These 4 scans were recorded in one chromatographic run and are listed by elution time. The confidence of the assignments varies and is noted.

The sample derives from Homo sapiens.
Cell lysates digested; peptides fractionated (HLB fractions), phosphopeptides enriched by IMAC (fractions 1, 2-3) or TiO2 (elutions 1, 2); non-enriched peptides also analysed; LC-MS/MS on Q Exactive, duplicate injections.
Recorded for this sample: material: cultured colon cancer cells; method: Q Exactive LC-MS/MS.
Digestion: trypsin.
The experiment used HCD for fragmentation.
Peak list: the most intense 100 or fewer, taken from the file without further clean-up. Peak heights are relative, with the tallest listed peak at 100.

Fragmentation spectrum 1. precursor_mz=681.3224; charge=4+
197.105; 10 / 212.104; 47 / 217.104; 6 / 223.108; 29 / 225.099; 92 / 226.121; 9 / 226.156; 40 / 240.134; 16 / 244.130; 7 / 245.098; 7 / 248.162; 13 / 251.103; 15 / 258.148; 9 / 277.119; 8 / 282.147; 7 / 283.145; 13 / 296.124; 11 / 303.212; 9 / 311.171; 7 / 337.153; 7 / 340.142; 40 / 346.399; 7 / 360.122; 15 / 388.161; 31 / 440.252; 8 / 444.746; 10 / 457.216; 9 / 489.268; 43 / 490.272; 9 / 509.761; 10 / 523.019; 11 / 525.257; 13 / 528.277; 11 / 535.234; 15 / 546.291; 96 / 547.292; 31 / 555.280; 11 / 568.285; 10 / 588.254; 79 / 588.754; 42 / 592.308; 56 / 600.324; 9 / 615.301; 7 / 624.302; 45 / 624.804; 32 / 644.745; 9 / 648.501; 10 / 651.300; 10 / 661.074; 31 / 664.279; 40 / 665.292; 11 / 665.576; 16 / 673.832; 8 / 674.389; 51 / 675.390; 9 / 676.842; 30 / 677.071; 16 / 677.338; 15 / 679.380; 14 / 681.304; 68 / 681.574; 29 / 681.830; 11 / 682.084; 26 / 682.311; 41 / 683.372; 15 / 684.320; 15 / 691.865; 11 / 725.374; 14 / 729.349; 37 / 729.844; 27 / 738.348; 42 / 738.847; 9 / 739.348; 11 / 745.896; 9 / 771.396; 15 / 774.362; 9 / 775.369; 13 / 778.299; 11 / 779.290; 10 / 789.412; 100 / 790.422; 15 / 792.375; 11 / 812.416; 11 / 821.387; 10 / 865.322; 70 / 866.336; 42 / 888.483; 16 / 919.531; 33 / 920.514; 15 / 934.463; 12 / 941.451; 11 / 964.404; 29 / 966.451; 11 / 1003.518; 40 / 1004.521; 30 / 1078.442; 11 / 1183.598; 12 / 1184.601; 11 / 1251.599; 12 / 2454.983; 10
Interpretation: HSYFEKPKVDDEPM[Oxidation]DVDKGPGSTK
P(correct): 0.99
Fragment ions:
- y8, 789.412
- y6, 546.291
- b2, 225.099
- y12-CH4SO 2+, 592.308
- y7, 674.389
- internal GPG, 212.104
- y12 2+, 624.302
- y5, 489.268
- b12 2+, 738.348
- internal KP, 226.156
- b5, 664.279
- y10, 1003.518
- b12-H2O 2+, 729.349
- y12 2+ isotope, 624.804
- y6 isotope, 547.292
- b3, 388.161
- y10 isotope, 1004.521
- internal SY-CO, 223.108
- b12-H2O 2+ isotope, 729.844
- parent-NH3 4+, 677.071
- internal EK-H2O, 240.134
- y9, 888.483
- internal SY, 251.103
- b4, 535.234
- internal PKVDDE, 684.320
- y8 isotope, 790.422
- internal PM[Oxidation]D, 360.122
- y8-H2O, 771.396
- y2, 248.162
- y12-CH4SO, 1183.598
- b12 2+ 2nd isotope, 739.348
- internal PKVDD, 555.280
- y6-H2O, 528.277
- y12-CH4SO isotope, 1184.601
- b6, 792.375
- a2, 197.105
- y9 2+, 444.746
- b12 2+ isotope, 738.847
- b6-H2O, 774.362
- internal EK, 258.148
- y7 isotope, 675.390
- y5 isotope, 490.272
- internal PKVD, 440.252
- b11 2+, 673.832
- internal FE, 277.119
- y12-H2O 2+, 615.301
- internal PM[Oxidation], 245.098
- internal DK, 244.130
- internal PM[Oxidation]-CO, 217.104

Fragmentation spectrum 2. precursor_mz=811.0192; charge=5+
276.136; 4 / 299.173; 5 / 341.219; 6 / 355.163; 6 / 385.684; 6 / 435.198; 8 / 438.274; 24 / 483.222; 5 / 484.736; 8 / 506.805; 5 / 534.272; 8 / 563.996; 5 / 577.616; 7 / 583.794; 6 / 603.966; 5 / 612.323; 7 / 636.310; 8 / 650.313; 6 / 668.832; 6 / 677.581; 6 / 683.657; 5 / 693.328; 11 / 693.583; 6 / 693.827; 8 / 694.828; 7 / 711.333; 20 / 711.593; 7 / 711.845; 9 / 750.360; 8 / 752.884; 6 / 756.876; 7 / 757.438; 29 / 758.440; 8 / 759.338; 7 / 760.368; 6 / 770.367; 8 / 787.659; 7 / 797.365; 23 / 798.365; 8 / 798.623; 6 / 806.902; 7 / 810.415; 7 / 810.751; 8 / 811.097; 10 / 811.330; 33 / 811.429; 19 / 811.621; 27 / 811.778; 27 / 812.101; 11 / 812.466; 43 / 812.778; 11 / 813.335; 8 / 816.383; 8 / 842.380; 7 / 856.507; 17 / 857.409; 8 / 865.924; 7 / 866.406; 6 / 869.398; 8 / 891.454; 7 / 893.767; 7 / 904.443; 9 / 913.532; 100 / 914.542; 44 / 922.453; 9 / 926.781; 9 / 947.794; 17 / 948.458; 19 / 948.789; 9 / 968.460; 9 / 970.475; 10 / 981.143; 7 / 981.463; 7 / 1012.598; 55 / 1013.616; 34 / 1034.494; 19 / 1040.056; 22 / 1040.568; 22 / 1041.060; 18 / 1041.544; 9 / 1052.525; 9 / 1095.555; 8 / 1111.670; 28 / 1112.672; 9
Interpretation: KMQQENM[Oxidation]KPQEQLTLEPYERDHAVVVGVYRPPPK
P(correct): 0.60
Runners-up: KM[Oxidation]QQENMKPQEQLTLEPYERDHAVVVGVYRPPPK 0.25
Fragment ions for the leading candidate:
- y8, 913.532
- y9, 1012.598
- y8 isotope, 914.542
- y6, 757.438
- y10, 1111.670
- y4, 438.274
- y18 2+, 1040.056
- b8, 1034.494
- b23 3+, 947.794
- y7, 856.507
- b15 2+, 922.453
- y10 isotope, 1112.672
- b14-NH3 2+, 857.409
- y6 isotope, 758.440
- b6, 759.338
- b14 2+, 865.924
- b14 3+, 577.616
- y3, 341.219
- internal PQE, 355.163
- internal PQEQ, 483.222
- y15 3+, 563.996
- y9 2+, 506.805

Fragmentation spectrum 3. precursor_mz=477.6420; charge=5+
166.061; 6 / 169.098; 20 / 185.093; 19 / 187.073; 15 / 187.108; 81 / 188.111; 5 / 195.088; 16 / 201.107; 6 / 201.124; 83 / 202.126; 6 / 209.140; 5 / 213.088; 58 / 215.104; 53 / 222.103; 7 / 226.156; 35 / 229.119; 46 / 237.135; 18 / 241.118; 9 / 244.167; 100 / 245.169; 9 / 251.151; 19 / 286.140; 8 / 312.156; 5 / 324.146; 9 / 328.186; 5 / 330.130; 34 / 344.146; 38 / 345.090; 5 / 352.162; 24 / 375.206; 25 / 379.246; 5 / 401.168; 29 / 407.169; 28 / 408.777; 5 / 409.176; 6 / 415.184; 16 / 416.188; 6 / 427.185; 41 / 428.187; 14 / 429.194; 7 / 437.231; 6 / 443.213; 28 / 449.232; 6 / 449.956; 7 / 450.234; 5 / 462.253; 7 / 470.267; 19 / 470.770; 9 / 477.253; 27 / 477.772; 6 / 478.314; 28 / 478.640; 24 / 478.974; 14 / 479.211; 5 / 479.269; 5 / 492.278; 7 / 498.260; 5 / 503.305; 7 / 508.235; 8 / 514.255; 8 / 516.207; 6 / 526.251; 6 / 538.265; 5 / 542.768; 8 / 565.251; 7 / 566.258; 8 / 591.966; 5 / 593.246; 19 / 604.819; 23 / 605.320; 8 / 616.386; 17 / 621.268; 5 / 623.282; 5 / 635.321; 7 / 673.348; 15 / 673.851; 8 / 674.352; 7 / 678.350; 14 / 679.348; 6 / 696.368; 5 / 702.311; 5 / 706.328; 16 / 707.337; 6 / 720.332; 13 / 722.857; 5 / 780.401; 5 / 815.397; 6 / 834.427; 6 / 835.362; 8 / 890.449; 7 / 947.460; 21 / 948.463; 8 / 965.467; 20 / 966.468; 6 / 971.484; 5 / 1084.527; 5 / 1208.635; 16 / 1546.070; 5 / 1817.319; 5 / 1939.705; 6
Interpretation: VDIDAPDVDVHGPDWHLKMPK
P(correct): 0.70
Runners-up: VDIN[Deamidated]APDVDVHGPDWHLKMPK 0.20
Fragment ions for the leading candidate:
- y2, 244.167
- a2, 187.108
- b2, 215.104
- internal PDVD, 427.185
- internal DID, 344.146
- y2-H2O, 226.156
- internal DVD, 330.130
- internal HGPD, 407.169
- b4, 443.213
- y3, 375.206
- internal DVH, 352.162
- y10 2+, 604.819
- y7 2+, 470.267
- y5, 616.386
- y10, 1208.635
- internal DIDA, 415.184
- y11 2+, 673.348
- internal PDVD isotope, 428.187
- y2 isotope, 245.169
- y7 2+ isotope, 470.770
- b5, 514.255
- y11 2+ isotope, 673.851
- y10 2+ isotope, 605.320
- y4, 503.305
- y11 2+ 2nd isotope, 674.352
- internal PDVD 2nd isotope, 429.194
- y11 3+, 449.232
- internal PDVDV, 526.251
- internal WHL, 437.231
- internal DIDA isotope, 416.188
- y15 3+, 591.966
- y17 2+, 971.484
- y13 2+, 780.401
- a2 isotope, 188.111
- b3, 328.186
- internal PDV, 312.156
- internal HLK, 379.246

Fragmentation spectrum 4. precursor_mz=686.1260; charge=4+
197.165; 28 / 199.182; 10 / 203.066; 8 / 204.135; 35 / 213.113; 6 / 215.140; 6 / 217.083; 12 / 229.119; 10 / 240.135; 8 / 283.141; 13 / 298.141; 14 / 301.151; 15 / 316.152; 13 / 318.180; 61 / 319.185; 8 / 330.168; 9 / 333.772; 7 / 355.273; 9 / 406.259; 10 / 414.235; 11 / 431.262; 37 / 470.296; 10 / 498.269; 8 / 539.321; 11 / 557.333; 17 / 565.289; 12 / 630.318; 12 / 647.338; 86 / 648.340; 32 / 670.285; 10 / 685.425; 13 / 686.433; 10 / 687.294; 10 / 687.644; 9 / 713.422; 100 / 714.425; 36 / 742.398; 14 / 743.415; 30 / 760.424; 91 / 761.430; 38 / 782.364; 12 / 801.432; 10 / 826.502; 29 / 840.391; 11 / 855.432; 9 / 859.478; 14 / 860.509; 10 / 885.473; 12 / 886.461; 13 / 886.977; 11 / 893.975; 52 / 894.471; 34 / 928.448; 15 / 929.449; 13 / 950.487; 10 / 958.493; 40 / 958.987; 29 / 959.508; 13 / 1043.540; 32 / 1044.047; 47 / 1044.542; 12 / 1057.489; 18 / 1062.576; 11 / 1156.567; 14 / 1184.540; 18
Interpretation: KILDSVGIEADDDRLNKVISELNGK
P(correct): 0.99
Fragment ions:
- b7, 713.422
- y7, 760.424
- y6, 647.338
- y3, 318.180
- y16 2+, 893.975
- y19 2+ isotope, 1044.047
- y17 2+, 958.493
- y7 isotope, 761.430
- y4, 431.262
- b7 isotope, 714.425
- y2, 204.135
- y16 2+ isotope, 894.471
- y6 isotope, 648.340
- y19 2+, 1043.540
- y13 2+, 743.415
- b8, 826.502
- y17 2+ isotope, 958.987
- b5, 557.333
- y3-NH3, 301.151
- internal LDS-H2O, 298.141
- y8, 859.478
- y7-H2O, 742.398
- internal LDS, 316.152
- a7, 685.425
- y19 2+ 2nd isotope, 1044.542
- y6-NH3, 630.318
- internal SE, 217.083
- y16-NH3 2+, 885.473
- b5-H2O, 539.321
- y4-NH3, 414.235
- a7 isotope, 686.433
- b4, 470.296
- internal LD, 229.119
- b3, 355.273
- internal ISE, 330.168
- y3 isotope, 319.185
- internal DS, 203.066